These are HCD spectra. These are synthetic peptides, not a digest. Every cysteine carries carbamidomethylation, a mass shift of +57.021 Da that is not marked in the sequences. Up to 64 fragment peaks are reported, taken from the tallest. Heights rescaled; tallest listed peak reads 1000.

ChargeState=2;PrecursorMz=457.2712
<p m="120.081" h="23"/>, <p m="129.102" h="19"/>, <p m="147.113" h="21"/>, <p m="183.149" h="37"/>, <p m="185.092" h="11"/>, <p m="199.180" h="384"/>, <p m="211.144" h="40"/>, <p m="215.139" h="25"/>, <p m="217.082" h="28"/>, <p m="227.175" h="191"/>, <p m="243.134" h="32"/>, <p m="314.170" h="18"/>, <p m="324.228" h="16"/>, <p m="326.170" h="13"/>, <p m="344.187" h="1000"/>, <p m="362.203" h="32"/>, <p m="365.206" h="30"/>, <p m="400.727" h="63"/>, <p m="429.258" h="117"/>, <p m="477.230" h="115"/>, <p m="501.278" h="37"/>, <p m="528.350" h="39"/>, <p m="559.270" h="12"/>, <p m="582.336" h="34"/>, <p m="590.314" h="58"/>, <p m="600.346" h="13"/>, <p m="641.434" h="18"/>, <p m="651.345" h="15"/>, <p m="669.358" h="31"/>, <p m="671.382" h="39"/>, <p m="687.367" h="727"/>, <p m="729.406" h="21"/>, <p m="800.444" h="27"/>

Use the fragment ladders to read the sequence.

With m/z 457.2712 and charge 2+, the precursor has a neutral mass of 912.528 Da.

y series, reading in from the C-terminus, initial value water plus a proton (19.018):
y1 147.113: +128.095 = K
y? 362.203: +215.090 = a gap that may be N + T, or Q + S (this step gives no order)
y? 477.230: +115.027 = D
y? 590.314: +113.084 = L/I
y? 687.367: +97.053 = P
y? 800.444: +113.077 = L/I
Delta mass, final y ion to intact peptide (MH+): 113.09 = L/I

In the b series, reading runs from the N-terminus and begins at a proton (1.007):
b2 227.175: +226.168 = a gap consistent with L/I + L/I
b3 324.228: +97.053 = P

Reading, N- to C-terminus: LLPLD<gap 215.090>K (unresolved stretches are given as masses). Read L as L or I.

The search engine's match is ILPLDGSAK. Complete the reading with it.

215.090 Da is GSA, whose residues add up to 215.091.
Peptide mass: 912.528 Da (calculated).

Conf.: high
Ion assignments: 129.102: y1-H2O, 147.113: y1, 183.149: int LP-CO, 199.180: a2, 211.144: int LP, 227.175: b2, 324.228: b3, 326.170: int PLD, 344.187: y7^2+, 362.203: y4, 400.727: y8^2+, 477.230: y5, 590.314: y6, 669.358: y7-H2O, 687.367: y7, 800.444: y8